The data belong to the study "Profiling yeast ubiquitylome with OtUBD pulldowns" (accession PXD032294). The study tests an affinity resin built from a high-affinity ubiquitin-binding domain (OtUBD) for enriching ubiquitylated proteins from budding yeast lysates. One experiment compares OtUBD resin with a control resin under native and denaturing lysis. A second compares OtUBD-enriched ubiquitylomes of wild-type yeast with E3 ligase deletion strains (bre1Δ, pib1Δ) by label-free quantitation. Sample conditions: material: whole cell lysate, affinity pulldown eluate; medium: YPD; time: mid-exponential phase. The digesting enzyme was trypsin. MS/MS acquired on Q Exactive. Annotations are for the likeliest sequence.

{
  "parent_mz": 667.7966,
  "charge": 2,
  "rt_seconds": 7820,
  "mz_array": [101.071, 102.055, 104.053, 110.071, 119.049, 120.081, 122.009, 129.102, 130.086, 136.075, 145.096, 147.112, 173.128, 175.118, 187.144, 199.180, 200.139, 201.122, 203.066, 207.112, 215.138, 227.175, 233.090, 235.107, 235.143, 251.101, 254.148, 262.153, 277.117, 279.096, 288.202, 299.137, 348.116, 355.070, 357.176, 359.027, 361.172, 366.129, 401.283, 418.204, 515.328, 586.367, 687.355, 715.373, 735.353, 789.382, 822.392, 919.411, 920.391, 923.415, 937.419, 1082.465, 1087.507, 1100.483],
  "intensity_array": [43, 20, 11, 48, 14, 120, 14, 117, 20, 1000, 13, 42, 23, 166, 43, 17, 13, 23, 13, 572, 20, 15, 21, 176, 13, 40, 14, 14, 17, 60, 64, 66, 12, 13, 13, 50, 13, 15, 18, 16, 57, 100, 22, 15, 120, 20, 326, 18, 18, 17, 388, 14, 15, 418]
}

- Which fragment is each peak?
  imm(Y) (136.075), a2 (207.112), y9 (1100.483), y8 (937.419), y7 (822.392), b2 (235.107), y1 (175.118), y5 (586.367), y2 (288.202), internal-YD (279.096), y4 (515.328), internal-YD-CO (251.101), y8-NH3 (920.391), y3 (401.283), y8-H2O (919.411), internal-IL-CO (199.180), internal-IL (227.175), internal-YDS (366.129), y9-H2O (1082.465), internal-DS (203.066), internal-YDS-H2O (348.116)

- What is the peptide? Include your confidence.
  #1 AYYDSC[Methylthio]ANILR (99%)

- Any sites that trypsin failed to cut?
  None were missed.

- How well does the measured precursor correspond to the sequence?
  The mass error is -0.6 ppm, as the calculated m/z is 667.7970.

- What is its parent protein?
  Inositol hexakisphosphate and diphosphoinositol-pentakisphosphate kinase (VIP1, Q06685), residues 499 to 509.